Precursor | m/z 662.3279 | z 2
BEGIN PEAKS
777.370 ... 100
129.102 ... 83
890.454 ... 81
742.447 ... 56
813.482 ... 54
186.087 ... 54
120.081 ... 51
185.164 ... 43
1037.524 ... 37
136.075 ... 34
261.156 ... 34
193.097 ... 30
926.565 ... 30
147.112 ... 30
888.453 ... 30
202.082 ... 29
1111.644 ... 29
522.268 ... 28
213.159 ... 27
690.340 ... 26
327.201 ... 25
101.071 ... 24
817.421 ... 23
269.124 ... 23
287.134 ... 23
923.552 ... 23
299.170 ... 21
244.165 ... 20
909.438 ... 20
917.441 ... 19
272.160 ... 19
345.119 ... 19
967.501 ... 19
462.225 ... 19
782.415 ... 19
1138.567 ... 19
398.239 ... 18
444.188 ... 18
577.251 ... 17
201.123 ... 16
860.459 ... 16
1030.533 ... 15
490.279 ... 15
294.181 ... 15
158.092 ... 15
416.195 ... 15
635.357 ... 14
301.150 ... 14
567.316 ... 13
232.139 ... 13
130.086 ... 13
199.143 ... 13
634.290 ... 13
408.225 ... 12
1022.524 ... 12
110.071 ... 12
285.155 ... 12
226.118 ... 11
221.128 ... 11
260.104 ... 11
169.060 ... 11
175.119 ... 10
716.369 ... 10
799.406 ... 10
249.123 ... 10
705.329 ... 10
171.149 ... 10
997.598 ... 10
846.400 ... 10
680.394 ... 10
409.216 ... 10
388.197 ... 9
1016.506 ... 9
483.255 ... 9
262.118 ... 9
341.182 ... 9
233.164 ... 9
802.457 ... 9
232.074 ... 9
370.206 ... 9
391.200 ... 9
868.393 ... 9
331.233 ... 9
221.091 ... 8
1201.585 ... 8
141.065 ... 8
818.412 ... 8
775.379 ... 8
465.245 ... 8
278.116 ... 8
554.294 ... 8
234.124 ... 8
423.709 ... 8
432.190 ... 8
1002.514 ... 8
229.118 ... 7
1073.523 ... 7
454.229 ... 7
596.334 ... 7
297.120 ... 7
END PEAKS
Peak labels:
mz,ion
175.119,y1
232.139,y2
462.225,y4
577.251,y5
690.340,y6
777.370,y7
890.454,y8
1037.524,y9
1138.567,y10
186.087,b2
287.134,b3
169.060,b2-17
269.124,b3-18
416.195,b4-18
158.092,a2
120.081,imm F
Peptide: ANTFLSLDTEGR
Confidence: 0.99
Calculated monoisotopic mass: 1322.6466 Da
Matched intensity: 27%
Cleavages seen: 9 of 11
Neutral mass: 1322.641 Da
Specificity: one end was not made by the enzyme

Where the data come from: Proteins were cut into peptides with trypsin. Ions fragmented via HCD.